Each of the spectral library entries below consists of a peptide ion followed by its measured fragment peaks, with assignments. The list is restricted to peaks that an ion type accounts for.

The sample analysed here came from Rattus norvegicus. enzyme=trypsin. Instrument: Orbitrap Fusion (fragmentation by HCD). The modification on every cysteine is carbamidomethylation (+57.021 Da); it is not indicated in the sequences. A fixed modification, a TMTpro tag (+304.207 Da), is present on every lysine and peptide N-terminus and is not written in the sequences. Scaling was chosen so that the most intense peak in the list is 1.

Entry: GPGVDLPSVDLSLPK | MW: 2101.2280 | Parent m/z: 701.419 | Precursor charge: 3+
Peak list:
157.098 0.06 (internal GV), 167.082 0.17 (internal PS-18), 183.150 0.16 (internal LP-28), 185.093 0.20 (internal PS),
201.124 0.07 (internal LS), 211.145 0.04 (internal LP), 274.690 0.04 (y2^2), 305.215 0.19 (whole tag),
362.237 0.20 (b1), 399.188 0.33 (internal PSVD), 451.321 0.49 (y1), 516.311 0.12 (b3),
548.374 0.89 (y2), 587.384 0.04 (a4), 615.380 0.05 (b4), 730.407 1.00 (b5),
748.490 0.04 (y4), 815.495 0.04 (a6), 843.491 0.40 (b6)
$$$$
Confidence: very strong, 99%

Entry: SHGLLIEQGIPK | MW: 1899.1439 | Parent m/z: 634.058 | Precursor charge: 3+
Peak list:
143.118 0.04 (internal GL-28), 158.093 0.02 (internal QG-28), 171.113 0.01 (internal GL), 186.088 0.05 (internal QG),
199.181 0.04 (internal LL-28), 215.139 0.02 (internal IE-28), 227.176 0.03 (internal LL), 240.098 0.06 (internal EQ-18),
243.134 0.03 (internal IE), 258.109 0.02 (internal EQ), 265.157 0.26 (b2^2), 274.690 0.08 (y2^2),
284.197 0.02 (internal GLL), 293.668 1.00 (b3^2), 297.120 0.06 (internal EQG-18), 299.172 0.02 (internal QGI),
305.215 0.11 (whole tag), 315.130 0.03 (internal EQG), 341.204 0.01 (b4-18^2), 350.210 0.83 (b4^2),
392.247 0.10 (b1), 406.752 0.44 (b5^2), 428.215 0.01 (internal IEQG), 451.321 0.26 (y1),
463.294 0.04 (b6^2), 501.312 0.03 (a2), 511.297 0.02 (b2-18), 527.816 0.04 (b7^2),
529.307 0.08 (b2), 548.374 0.93 (y2), 558.333 0.01 (a3), 568.318 0.01 (b3-18),
586.328 0.28 (b3), 620.356 0.02 (b9^2), 661.458 0.02 (y3), 671.418 0.09 (a4),
699.412 0.27 (b4), 718.480 0.03 (y4), 784.502 0.04 (a5), 812.497 0.16 (b5),
829.513 0.01 (y5-17), 925.581 0.04 (b6), 1054.625 0.03 (b7)
$$$$
Confidence: very strong, 99%